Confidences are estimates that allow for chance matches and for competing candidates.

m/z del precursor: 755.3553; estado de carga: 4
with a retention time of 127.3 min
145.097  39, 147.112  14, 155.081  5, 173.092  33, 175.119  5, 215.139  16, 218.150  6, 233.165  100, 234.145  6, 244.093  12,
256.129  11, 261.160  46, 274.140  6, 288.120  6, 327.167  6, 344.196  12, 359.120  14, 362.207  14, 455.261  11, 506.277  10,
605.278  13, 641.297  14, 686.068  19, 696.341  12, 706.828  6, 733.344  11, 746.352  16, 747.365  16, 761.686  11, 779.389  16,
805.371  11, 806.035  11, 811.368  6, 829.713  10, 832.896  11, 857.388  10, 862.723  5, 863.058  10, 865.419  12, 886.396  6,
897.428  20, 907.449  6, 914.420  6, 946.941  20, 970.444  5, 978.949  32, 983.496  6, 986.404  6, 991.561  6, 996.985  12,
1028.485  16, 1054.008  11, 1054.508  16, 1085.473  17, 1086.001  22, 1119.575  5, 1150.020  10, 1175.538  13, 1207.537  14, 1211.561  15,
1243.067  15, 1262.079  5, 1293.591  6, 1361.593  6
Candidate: FLTATADQDVYEALRDFGGHDMM[Oxidation]SLAK (prob. 60%); alternatively FLTATADQDVYEALRDFGGHDM[Oxidation]MSLAK (prob. 40%)
Same sequence; the site is what is uncertain.
Protein match: Pyruvate dehydrogenase E1 component (ace, Q6MQR6) | Location: 304-330 | Observed mass: 3017.392 Da
Ions assigned under the best match:
145.097 int(TA-CO)
147.112 y1
155.081 int(TA-H2O)
173.092 int(TA)
215.139 int(LT)
218.150 y2
233.165 a2
244.093 int(DQ)
256.129 int(TAT-H2O)
261.160 b2
274.140 int(TAT)
288.120 int(TAD)
344.196 b3-H2O
359.120 int(DQD)
362.207 b3
605.278 y11^2+
696.341 y6
747.365 y7-CH4SO
805.371 y21^3+
811.368 y7
832.896 y15^2+
862.723 y23^3+
863.058 y23^3+ isotope
865.419 y16-CH4SO^2+
886.396 y24^3+
897.428 y16^2+
970.444 b17-NH3^2+
978.949 y17^2+
1028.485 y18^2+
1086.001 y19^2+
1150.020 y20^2+
1175.538 y21-CH4SO^2+
1207.537 y21^2+
1243.067 y22^2+
1293.591 y23^2+

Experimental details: Recorded for this sample: organism: Bdellovibrio bacteriovorus; material: cells; extract: whole cell extract; method: Q Exactive, HCD, 120 min gradient. The sample was digested using trypsin. The data were collected using HCD fragmentation.